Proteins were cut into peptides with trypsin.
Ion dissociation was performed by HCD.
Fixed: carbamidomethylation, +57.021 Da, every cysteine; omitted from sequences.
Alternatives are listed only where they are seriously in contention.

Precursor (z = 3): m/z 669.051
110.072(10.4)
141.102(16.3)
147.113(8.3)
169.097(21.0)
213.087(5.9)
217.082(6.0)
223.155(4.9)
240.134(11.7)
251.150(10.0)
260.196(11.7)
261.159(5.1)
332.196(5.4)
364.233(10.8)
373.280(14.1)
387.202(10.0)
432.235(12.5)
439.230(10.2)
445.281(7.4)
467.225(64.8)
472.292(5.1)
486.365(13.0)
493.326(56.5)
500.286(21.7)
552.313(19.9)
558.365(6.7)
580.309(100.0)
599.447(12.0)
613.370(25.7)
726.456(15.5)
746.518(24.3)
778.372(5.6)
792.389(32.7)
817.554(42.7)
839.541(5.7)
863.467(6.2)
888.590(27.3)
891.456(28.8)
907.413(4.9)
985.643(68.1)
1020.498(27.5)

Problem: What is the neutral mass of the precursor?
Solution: It is 2004.131 Da, since (m/z − 1.00728) × 3 gives that value.

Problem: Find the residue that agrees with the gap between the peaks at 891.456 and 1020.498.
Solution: The distance between the peaks is 129.042, which fits the residue mass of glutamate (E), 129.043.

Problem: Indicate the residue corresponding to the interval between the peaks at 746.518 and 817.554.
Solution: The interval measures 71.036 and matches alanine (A), residue mass 71.037.

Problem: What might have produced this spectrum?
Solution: SEIHIPDVEPAAFLILLK
Conf.: 0.99
Other possibilities: none close

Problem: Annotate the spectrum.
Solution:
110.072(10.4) immonium H
141.102(16.3) int. PA-CO
147.113(8.3) y1+
169.097(21.0) int. PA
213.087(5.9) int. PD
217.082(6.0) b2+
223.155(4.9) int. IH-CO
240.134(11.7) int. PAA
251.150(10.0) int. IH
260.196(11.7) y2+
261.159(5.1) int. FL
332.196(5.4) int. AFL
364.233(10.8) int. IHI
373.280(14.1) y3+
387.202(10.0) int. PAAF
432.235(12.5) unassigned
439.230(10.2) a4+
445.281(7.4) int. AFLI
467.225(64.8) b4+
472.292(5.1) unassigned
486.365(13.0) y4+
493.326(56.5) y9++
500.286(21.7) int. PAAFL
552.313(19.9) a5+
558.365(6.7) unassigned
580.309(100.0) b5+
599.447(12.0) y5+
613.370(25.7) int. PAAFLI
726.456(15.5) unassigned
746.518(24.3) y6+
778.372(5.6) unassigned
792.389(32.7) b7+
817.554(42.7) y7+
839.541(5.7) unassigned
863.467(6.2) a8+
888.590(27.3) y8+
891.456(28.8) b8+
907.413(4.9) unassigned
985.643(68.1) y9+
1020.498(27.5) b9+

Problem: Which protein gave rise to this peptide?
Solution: BTB/POZ domain-containing protein 6 (BTBD6, Q96KE9), residues 178 to 195.

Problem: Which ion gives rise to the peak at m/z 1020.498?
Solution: Identity of m/z 1020.498: b9+ - the first 9 residues (SEIHIPDVE), charge 1+.

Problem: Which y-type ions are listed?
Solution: y1, y2, y3, y4, y5, y6, y7, y8 and y9.

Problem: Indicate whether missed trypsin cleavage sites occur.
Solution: No.